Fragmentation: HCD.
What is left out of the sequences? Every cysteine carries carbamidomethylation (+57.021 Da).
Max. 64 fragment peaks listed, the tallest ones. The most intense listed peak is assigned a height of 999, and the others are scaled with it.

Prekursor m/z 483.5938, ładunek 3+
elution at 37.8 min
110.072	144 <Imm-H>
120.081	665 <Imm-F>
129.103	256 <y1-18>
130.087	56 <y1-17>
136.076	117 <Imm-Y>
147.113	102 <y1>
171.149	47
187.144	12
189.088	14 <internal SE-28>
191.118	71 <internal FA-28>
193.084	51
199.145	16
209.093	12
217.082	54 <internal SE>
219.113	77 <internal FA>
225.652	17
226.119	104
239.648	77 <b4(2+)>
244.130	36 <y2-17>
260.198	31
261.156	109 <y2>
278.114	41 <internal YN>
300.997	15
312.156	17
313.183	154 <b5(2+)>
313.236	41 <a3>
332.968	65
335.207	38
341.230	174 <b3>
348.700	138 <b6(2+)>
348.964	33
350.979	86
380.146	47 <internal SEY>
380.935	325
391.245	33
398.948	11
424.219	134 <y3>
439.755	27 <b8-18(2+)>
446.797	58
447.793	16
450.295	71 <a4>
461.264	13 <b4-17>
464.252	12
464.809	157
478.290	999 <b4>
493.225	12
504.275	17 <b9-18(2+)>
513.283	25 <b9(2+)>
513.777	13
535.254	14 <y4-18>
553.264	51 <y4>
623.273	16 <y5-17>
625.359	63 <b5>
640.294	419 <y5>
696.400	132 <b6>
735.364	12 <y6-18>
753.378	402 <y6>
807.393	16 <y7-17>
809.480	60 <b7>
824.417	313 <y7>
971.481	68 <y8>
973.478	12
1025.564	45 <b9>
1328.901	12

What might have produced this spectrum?
* RALHFAISEYNK, probability 0.99

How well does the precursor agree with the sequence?
The error is +1.6 ppm relative to the theoretical m/z of 483.5930.

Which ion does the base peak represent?
The ion b4 gives the peak at m/z 478.290; it corresponds to the first 4 residues (RALH), charge 1+.